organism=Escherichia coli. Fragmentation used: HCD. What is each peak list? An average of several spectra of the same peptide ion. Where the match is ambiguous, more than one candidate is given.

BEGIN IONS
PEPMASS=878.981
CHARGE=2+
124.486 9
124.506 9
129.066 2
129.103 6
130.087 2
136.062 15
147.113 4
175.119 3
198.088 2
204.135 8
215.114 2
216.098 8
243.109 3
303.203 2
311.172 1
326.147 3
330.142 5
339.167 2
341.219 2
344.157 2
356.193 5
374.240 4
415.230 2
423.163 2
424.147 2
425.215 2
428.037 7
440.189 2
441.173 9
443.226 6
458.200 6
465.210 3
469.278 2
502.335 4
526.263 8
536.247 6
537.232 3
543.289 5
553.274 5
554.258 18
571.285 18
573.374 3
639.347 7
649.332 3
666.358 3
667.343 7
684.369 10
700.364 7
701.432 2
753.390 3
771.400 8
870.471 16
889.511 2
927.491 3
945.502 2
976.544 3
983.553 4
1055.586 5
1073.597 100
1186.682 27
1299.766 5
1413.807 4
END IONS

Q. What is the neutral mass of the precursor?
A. The calculation (m/z − 1.00728) × 2 returns 1755.947 Da.

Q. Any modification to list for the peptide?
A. No, none.

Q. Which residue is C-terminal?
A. Residue: lysine (K).

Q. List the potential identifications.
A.
1) GASQNIIPSSTGAAKAVGK (prob. 99%)

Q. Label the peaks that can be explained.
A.
- y1, 147.113
- y2, 204.135
- y3, 303.203
- y4, 374.240
- y5, 502.335
- y6, 573.374
- y8, 701.432
- y10, 889.511
- y11, 976.544
- y12, 1073.597
- y13, 1186.682
- y14, 1299.766
- y15, 1413.807
- b2, 129.066
- b3, 216.098
- b4, 344.157
- b5, 458.200
- b6, 571.285
- b7, 684.369
- y1-H2O, 129.103
- y1-NH3, 130.087
- y12-H2O, 1055.586
- b3-H2O, 198.088
- b4-H2O, 326.147
- b5-H2O, 440.189
- b5-NH3, 441.173
- b6-H2O, 553.274
- b6-NH3, 554.258
- b7-H2O, 666.358
- b7-NH3, 667.343
- a6, 543.289
- parent-NH3++, 870.471
- internal QN-CO, 215.114
- internal QN, 243.109
- internal SQN, 330.142
- internal NII, 341.219
- internal QNI, 356.193
- internal SQNI, 443.226
- internal QNII, 469.278

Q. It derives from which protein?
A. Glyceraldehyde-3-phosphate dehydrogenase A (gapA, P0A9B2), residues 199 to 217.

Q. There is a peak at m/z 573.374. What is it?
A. The signal at m/z 573.374 is annotated y6: the last 6 residues (AKAVGK), charge 1+.